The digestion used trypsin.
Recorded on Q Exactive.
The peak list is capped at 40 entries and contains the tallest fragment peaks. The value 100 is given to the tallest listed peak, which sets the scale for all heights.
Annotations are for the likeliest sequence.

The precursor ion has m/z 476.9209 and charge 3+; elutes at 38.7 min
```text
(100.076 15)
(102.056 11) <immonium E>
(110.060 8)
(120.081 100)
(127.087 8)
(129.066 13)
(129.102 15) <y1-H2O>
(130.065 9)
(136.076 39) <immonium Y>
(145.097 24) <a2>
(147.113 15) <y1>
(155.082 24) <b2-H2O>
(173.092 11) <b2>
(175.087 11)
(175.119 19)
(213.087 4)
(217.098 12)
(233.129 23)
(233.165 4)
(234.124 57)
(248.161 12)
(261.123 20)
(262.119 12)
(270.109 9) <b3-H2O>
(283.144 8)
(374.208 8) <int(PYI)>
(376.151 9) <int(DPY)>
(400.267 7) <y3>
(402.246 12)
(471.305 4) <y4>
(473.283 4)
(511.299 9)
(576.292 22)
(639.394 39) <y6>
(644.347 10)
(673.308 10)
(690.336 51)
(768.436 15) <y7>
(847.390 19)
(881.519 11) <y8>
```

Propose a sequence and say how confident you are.
ATDPYIEPAAPRK
Conf.: 99%

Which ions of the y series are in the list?
y1, y3, y4, y6, y7 and y8.